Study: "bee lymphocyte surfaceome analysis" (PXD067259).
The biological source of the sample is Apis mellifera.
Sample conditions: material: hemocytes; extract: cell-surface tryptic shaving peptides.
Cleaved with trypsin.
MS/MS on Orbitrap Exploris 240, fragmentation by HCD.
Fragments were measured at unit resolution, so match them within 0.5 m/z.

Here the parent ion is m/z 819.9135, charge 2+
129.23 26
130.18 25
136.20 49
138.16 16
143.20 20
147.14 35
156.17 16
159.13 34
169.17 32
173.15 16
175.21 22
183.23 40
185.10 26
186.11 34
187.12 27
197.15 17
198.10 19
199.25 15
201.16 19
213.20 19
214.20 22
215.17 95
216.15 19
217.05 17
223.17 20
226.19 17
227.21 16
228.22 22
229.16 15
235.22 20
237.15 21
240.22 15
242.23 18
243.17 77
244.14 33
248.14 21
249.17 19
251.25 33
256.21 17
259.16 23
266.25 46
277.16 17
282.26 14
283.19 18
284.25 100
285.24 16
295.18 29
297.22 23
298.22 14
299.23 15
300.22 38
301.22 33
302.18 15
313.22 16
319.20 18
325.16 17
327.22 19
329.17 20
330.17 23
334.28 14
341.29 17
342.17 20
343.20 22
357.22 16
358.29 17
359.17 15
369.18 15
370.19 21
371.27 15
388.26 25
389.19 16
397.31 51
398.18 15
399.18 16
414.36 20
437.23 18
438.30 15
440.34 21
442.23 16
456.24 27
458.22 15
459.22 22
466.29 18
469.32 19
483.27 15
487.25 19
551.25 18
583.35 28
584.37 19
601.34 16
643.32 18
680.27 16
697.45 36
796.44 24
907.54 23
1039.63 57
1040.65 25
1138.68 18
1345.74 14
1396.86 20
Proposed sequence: IEGSNVDQVNWLHK
Assignment confidence: high
Runners-up: none in contention
Chemical formula: C72H111N21O23
Calculated monoisotopic mass: 1637.8162 Da
Error: -2.3 ppm
Explained intensity: 32%
Cleavages seen: 9 of 13
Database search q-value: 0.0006
Observed mass: 1637.812 Da
Termini: one end was not made by the enzyme
Residues whose order the peaks leave open: I1-E2, S4-N5, D7-Q8, N10-W11
Peak annotations:
284.25	y2
215.17	a2
243.17	b2
1039.63	y8
397.31	y3
266.25	y2-H2O
300.22	b3
697.45	y5
147.14	y1
159.13	Imm-W
583.35	y4 or b6-NH3
1040.65	y8 iso1
796.44	y6
907.54	y7-NH3
1396.86	y12
1138.68	y9
398.18	y3 iso1
369.18	b4-H2O
483.27	b5-H2O
282.26	b3-H2O